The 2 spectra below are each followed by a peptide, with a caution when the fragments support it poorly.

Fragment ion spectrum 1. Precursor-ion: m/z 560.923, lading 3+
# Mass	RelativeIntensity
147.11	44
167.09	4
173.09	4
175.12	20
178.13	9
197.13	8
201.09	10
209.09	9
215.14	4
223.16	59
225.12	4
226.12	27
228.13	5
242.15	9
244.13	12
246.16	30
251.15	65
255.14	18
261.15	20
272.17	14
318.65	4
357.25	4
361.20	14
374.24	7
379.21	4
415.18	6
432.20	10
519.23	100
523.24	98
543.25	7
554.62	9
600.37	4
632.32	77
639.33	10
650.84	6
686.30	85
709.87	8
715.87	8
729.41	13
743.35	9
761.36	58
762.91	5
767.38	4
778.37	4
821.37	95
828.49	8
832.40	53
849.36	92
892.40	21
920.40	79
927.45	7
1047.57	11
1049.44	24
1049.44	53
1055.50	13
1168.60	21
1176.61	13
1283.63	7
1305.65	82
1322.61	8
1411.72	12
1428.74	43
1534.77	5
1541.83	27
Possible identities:
* H[Carbamidomethyl]RGDYYAEISC[Carbamidomethyl]PR (weak)
* [Carbamidomethyl]-HRGDYYAEISC[Carbamidomethyl]PR (very weak)
Localization is not certain.
Neutral mass: 1679.747 Da
Fragment assignments for the first candidate:
y1 175.12
y2 272.17
y3 432.20
y4 519.23
y5 632.32
y6 761.36
y7 832.40
b4 523.24
b5 686.30
b6 849.36
b7 920.40
b8 1049.44
y2-NH3 255.14
y3-NH3 415.18
y6-H2O 743.35
a1 167.09
a6 821.37
a7 892.40
internal-AE-CO 173.09
internal-AE 201.09

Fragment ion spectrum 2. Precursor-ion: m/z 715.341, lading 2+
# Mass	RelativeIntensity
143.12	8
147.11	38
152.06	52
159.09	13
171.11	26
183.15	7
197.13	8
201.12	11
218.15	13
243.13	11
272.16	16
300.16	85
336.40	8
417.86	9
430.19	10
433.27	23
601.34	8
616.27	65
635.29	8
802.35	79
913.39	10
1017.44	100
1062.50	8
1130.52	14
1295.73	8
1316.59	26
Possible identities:
* LGELSQWWN[Ammonia-loss]DAK (moderate)
Neutral mass: 1428.667 Da
Fragment assignments:
y1 147.11
y2 218.15
y4 430.19
y5 616.27
y6 802.35
y8 1017.44
y9 1130.52
y11 1316.59
b2 171.11
b3 300.16
y2-NH3 201.12
y7-NH3 913.39
a2 143.12
a3 272.16
internal-EL 243.13
W immonium 159.09

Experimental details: The analysed material came from Caenorhabditis elegans. RNA pulldown study to find proteins that read 5-methylcytosine (m5C) and its oxidised derivatives (hm5C, hm5Cm, f5C) in C. elegans. Biotinylated RNA baits carrying modified cytosines in single-strand, double-strand and loop contexts were incubated with whole-worm lysates from gravid adults, with beads-only and unmodified-C baits as controls, in biological triplicate. Digestion: trypsin. The spectra were recorded on Q Exactive. Where isotope peaks gave a fragment's charge, it was converted to its singly charged m/z.